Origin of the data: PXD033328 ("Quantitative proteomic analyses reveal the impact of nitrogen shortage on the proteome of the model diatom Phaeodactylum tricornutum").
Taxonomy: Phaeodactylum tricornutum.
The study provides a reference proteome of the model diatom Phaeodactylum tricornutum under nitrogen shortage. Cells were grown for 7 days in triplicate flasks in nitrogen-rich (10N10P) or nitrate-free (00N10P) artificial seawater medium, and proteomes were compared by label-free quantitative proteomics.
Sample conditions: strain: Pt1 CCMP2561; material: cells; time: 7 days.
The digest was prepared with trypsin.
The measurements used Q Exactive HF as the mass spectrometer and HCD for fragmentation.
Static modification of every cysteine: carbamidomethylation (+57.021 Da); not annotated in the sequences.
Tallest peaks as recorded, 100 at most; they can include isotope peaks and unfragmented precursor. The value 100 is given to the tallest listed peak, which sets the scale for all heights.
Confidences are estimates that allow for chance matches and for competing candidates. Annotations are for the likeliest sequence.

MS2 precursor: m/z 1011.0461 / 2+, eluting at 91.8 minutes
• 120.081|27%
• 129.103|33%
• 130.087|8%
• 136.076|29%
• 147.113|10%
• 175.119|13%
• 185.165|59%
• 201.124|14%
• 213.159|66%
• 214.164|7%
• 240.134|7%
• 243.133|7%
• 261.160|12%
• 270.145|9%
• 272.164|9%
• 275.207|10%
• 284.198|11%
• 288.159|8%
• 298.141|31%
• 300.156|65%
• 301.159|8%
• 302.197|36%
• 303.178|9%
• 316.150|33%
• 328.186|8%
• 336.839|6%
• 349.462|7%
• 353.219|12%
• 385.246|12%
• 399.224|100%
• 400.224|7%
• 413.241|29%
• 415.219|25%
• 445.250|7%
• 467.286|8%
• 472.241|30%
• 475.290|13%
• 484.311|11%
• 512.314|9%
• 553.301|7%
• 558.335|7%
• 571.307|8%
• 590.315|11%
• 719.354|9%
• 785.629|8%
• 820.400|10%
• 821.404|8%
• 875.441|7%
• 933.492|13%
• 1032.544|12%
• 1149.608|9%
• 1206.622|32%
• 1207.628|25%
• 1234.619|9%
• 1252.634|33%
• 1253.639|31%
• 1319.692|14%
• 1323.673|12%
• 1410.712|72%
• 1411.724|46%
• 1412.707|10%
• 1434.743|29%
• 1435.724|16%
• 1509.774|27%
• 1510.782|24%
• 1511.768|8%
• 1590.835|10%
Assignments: y1 (147.11), y2 (275.21), y4 (475.29), y5 (590.32), y6 (719.35), y7 (820.40), y8 (933.49), y9 (1032.54), y11 (1252.63), y12 (1323.67), y13 (1410.71), y14 (1509.77), b2 (213.16), b3 (284.20), b4 (399.22), b5 (512.31), y1-H2O (129.10), y1-NH3 (130.09), y11-H2O (1234.62), a2 (185.17), a5 (484.31), int. LAD (300.16), int. DIV (328.19), int. LADI (413.24), int. DIVS (415.22), imm. Y (136.08), b2 isotope (214.16), int. LAD isotope (301.16), b4 isotope (400.22), y7 isotope (821.40), y11 isotope (1253.64), y13 isotope (1411.72), y14 isotope (1510.78)
Peptide: VLADIVSAGYVLTEDAEKK
Estimated confidence: 0.99
Modified residues: none; Formula: C90H149N21O31; Precursor error: +2.4 ppm; Bonds covered: 15 of 18; Observed mass: 2020.078 Da; Order not shown by the fragments: V1-L2, G9-Y10, A16-E17